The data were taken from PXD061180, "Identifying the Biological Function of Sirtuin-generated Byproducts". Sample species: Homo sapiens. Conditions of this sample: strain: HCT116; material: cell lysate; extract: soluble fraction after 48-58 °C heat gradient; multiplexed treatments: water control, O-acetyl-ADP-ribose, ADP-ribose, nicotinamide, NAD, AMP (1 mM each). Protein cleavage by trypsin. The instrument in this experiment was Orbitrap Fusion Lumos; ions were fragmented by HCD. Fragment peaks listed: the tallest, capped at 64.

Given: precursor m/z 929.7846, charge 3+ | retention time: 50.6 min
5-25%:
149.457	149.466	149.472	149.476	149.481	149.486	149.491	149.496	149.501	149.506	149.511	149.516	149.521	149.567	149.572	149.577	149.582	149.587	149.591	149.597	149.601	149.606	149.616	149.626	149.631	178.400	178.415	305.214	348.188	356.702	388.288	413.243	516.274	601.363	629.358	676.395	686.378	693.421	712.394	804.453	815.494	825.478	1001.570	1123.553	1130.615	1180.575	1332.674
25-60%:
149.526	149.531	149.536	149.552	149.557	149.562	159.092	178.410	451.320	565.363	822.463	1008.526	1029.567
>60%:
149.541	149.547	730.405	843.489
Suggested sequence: [+304.2071]-D[-18.0106]NLTLWTSDM[+15.9949]QGDGEEQNK[+304.2071]
Assignment confidence: 0.85
Competing matches: n/a
Theoretical neutral mass: 2786.3314 Da; Share of listed intensity explained: 43%; From protein: 14-3-3 protein epsilon (YWHAE, P62258); Position in protein: 226-244; Protein's organism: Homo sapiens; Observed mass: 2786.332 Da
Peak labels: y1 at 451.320; y2 at 565.363; y3 at 693.421; y4 at 822.463; y6 at 1008.526; y7 at 1123.553; y8 at 1180.575; b2 at 516.274; b3 at 629.358; b4 at 730.405; b5 at 843.489; b6 at 1029.567; b7 at 1130.615; b9 at 1332.674; y3-NH3 at 676.395; y4-H2O at 804.453; b4-H2O at 712.394; b5-H2O at 825.478; a3 at 601.363; a5 at 815.494; a6 at 1001.570; immonium W at 159.092; tag ion at 305.214